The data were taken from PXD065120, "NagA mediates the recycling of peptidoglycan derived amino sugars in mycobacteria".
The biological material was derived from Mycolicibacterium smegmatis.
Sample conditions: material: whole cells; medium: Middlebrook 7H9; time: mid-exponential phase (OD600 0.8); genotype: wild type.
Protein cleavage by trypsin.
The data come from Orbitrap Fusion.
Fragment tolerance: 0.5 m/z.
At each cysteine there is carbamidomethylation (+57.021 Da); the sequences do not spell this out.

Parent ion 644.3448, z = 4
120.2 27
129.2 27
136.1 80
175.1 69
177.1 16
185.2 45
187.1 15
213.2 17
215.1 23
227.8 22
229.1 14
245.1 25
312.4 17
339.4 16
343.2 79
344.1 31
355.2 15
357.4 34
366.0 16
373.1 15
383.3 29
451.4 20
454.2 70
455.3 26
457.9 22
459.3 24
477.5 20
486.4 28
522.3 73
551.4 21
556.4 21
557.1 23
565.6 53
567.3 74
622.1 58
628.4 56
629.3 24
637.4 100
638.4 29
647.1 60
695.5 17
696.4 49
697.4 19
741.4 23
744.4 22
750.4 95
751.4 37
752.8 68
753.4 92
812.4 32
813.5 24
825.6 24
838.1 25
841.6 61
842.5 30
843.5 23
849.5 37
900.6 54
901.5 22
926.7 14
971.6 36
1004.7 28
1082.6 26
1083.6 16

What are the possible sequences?
LVGLHSHIGSQIFDVAGFEIAAHR
Confidence: high, 99%

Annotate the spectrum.
175.1 -> y1 | 454.2 -> y4 | 227.8 -> y4++ | 567.3 -> y5 | 696.4 -> y6 | 843.5 -> y7 | 900.6 -> y8 | 971.6 -> y9 | 486.4 -> y9++ | 213.2 -> b2 | 457.9 -> b9++ | 565.6 -> b11++ | 622.1 -> b12++ | 695.5 -> b13++ | 752.8 -> b14++ | 838.1 -> b16++ | 1004.7 -> b19++ | 185.2 -> a2 | 383.3 -> y3 or b4 | 120.2 -> immonium F | 455.3 -> y4 isotope | 697.4 -> y6 isotope | 901.5 -> y8 isotope

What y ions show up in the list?
y1, y4, y5, y6, y7, y8 and y9.

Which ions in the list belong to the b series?
b2, b9, b11, b12, b13, b14, b16 and b19.

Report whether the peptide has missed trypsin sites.
Missed cleavages: none.

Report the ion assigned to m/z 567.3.
At m/z 567.3: y5, corresponding to the last 5 residues (IAAHR), charge 1+.